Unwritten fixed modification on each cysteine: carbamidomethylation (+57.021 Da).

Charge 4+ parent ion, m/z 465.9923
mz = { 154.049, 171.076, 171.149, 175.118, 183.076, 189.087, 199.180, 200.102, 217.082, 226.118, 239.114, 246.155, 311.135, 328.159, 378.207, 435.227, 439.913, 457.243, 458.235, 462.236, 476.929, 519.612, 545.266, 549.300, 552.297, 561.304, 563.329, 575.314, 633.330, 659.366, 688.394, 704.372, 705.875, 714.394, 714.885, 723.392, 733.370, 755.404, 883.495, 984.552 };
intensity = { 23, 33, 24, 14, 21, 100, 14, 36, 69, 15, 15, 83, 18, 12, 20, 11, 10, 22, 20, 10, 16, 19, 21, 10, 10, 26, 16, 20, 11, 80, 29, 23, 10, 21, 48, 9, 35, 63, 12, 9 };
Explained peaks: {"y1": 175.118, "y2": 246.155, "y4": 458.235, "y5": 545.266, "y7": 755.404, "y7²⁺": 378.207, "y8": 883.495, "y9": 984.552, "y10²⁺": 561.304, "y12²⁺": 659.366, "y12³⁺": 439.913, "y13²⁺": 723.392, "b2": 217.082, "y10-H2O²⁺": 552.297, "y13-H2O²⁺": 714.394, "y13-NH3²⁺": 714.885, "a2": 189.087, "int. AQ": 200.102, "int. QP": 226.118, "int. HT": 239.114, "int. AQQ": 328.159, "int. PVHTK": 563.329}
Proposed peptides:
- SEAQQPVHTKPLSPDAR: 0.99
Elemental formula: C79H129N25O27; Calculated monoisotopic mass: 1859.9490 Da; Intensity explained: 67%; Bonds covered: 11 of 16; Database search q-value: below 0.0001; Protein's organism: Cricetulus griseus; Residues the ladder does not order: S1-E2, A3-Q4, P6-V7, P11-L12, P14-D15

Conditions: Material from Cricetulus griseus was analysed. The sample: strain: CHO-K1 (monoclonal antibody producing); material: cells; medium: SFM-II; treatment: 37 °C (no shift). The digesting enzyme was trypsin. Data were collected with HCD fragmentation on Orbitrap Eclipse.